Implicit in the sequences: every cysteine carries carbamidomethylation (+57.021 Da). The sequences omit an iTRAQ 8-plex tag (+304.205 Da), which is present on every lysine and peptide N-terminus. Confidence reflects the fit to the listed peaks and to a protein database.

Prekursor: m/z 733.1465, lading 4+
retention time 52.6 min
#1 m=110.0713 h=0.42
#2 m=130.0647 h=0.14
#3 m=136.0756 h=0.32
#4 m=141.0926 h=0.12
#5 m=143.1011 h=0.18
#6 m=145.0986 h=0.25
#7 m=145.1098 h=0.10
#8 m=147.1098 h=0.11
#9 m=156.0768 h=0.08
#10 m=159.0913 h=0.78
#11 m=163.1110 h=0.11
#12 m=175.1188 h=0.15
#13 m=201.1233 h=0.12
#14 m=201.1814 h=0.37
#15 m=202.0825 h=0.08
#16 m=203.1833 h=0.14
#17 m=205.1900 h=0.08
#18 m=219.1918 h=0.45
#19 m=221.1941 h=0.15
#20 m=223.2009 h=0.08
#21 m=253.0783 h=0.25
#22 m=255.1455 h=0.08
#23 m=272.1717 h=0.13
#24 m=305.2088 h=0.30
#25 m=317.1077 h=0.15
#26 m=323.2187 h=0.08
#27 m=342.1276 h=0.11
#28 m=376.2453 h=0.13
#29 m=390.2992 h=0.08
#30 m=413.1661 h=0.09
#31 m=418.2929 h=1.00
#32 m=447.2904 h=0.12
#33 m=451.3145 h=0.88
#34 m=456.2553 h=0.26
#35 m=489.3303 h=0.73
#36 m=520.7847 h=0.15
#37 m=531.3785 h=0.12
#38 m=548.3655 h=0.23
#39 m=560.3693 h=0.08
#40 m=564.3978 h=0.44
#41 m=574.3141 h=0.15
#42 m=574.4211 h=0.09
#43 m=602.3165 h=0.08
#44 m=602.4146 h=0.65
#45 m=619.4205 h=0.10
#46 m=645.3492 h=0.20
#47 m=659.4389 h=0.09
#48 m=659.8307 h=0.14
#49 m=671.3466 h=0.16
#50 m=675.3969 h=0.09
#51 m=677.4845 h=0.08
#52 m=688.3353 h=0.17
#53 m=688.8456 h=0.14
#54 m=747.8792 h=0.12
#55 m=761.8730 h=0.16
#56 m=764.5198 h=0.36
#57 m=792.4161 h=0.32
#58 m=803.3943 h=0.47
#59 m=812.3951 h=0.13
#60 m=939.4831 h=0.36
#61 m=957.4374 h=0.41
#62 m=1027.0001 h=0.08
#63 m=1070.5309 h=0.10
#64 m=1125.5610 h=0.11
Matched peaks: 451.3145 -> y1 +K | 564.3978 -> y2 +L | 677.4845 -> y3 +L | 764.5198 -> y4 +S | 418.2929 -> b1 +I | 531.3785 -> b2 +I | 659.4389 -> b3 +Q | 520.7847 -> b6 2+ +HED | 602.3165 -> b7 2+ +Y | 659.8307 -> b8 2+ +N[Deamidated] | 688.3353 -> b9 2+ +G | 761.8730 -> b10 2+ +F | 812.3951 -> b11 2+ +T | 1027.0001 -> b15 2+ | 803.3943 -> b11-H2O 2+ | 390.2992 -> a1 | 317.1077 -> int. SND | 110.0713 -> imm. H | 136.0756 -> imm. Y | 305.2088 -> cleaved tag
Matches:
* IIQHEDYN[Deamidated]GFTISNDISLLK [0.50]
* IIQHEDYN[Deamidated]GFTLSNDISLLK [0.50]
Neutral mass: 2928.557 Da

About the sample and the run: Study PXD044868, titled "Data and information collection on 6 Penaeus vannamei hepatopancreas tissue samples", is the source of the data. The sample comes from Penaeus vannamei. Shrimp (Penaeus vannamei) were injected with dsRNA against interferon regulatory factor (PvIRF) or control EGFP dsRNA, then infected with white spot syndrome virus 12 h later. Hepatopancreas was collected 12 h after infection, pooled into three subgroups per group, and profiled by iTRAQ quantitative proteomics. Digestion enzyme: trypsin. The mass spectrometer was Q Exactive HF.